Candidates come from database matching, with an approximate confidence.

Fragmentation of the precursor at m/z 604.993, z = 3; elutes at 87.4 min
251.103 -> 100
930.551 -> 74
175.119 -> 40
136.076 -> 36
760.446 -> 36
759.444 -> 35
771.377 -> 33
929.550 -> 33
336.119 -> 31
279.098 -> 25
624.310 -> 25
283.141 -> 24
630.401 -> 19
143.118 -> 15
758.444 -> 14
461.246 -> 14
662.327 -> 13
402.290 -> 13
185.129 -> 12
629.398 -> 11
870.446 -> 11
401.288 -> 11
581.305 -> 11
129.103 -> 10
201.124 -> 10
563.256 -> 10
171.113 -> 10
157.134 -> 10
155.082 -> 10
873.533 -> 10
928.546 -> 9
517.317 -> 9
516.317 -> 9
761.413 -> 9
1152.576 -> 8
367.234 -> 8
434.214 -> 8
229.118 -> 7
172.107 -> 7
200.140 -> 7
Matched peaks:
- y1 +R, 175.119
- y4 +NAT, 461.246
- y5 +Y, 624.310
- y6 +F, 771.377
- y7 +V, 870.446
- y10 +PGQ, 1152.576
- b2 +LA, 185.129
- b7, 758.444
- a2, 157.134
- internal PGQ, 283.141
- imm Y, 136.076
Peptide: LALYTVPGQVFYNATR, 99%
Mods: none
Formula: C85H129N21O23
Explained intensity: 29%
Backbone bonds with an ion: 8 of 15
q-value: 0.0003
Measured neutral mass: 1811.957 Da
Residues whose order the peaks leave open: L1-A2, L3-V6, G8-Q9, N13-T15
Probable second peptide in the scan: DYGLELDLLR (2+), giving b2 279.098, b3 336.119, y3 401.288, y4 516.317, y5 629.398, y8 928.546

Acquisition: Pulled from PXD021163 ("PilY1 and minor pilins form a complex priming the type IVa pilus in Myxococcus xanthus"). Species sampled: Myxococcus xanthus DK 1622. Recorded for this sample: strain: DK1622 derivative. The peptides result from digestion with trypsin. Instrument = Q Exactive.